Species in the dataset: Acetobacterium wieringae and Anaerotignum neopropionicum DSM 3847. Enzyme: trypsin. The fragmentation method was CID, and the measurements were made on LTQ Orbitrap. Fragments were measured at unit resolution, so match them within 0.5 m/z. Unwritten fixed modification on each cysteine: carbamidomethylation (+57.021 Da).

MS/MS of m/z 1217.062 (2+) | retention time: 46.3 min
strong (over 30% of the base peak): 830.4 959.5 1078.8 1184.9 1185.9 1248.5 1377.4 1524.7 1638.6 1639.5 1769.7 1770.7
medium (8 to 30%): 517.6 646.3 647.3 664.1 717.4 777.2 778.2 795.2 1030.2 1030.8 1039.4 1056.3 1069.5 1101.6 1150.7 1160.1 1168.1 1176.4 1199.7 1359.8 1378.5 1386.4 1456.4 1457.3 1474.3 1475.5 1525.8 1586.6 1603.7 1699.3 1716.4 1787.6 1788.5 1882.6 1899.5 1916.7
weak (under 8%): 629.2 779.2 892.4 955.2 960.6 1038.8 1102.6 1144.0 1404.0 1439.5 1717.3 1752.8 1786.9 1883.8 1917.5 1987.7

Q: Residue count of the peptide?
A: 22 residues in total.

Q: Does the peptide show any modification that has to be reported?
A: Yes, specifically oxidation on M11.

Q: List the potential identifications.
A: NYTGDIMNFEM(ox)AAELAEAEGIK [highly likely]

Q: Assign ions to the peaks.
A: 629.2 y6-NH3, 646.3 y6, 647.3 y6 M+1, 664.1 b6, 717.4 y7, 777.2 b7-H2O, 778.2 b7-NH3, 779.2 b7-NH3 M+1, 795.2 b7, 830.4 y8, 892.4 b8-NH3, 959.5 y9, 960.6 y9 M+1, 1030.2 y10, 1039.4 b9-NH3, 1056.3 b9, 1069.5 y20-H2O++, 1078.8 y20++, 1101.6 y11, 1102.6 y11 M+1, 1160.1 y21++, 1248.5 y12, 1377.4 y13, 1378.5 y13 M+1, 1386.4 b12-NH3, 1456.4 b13-H2O, 1474.3 b13, 1524.7 y14, 1525.8 y14 M+1, 1586.6 b14-NH3, 1603.7 b14, 1638.6 y15, 1639.5 y15 M+1, 1716.4 b15, 1717.3 b15 M+1, 1752.8 y16-NH3, 1769.7 y16, 1770.7 y16 M+1, 1787.6 b16, 1788.5 b16 M+1, 1882.6 y17, 1916.7 b17, 1917.5 b17 M+1, 1987.7 b18

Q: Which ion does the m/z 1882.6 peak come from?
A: m/z 1882.6 = y17; the last 17 residues (IMNFEMAAELAEAEGIK), charge 1+.

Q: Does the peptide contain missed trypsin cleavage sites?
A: There are none.

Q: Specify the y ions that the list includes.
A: y6, y7, y8, y9, y10, y11, y12, y13, y14, y15, y16, y17, y20 and y21.

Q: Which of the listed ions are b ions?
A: b6, b7, b9, b13, b14, b15, b16, b17 and b18.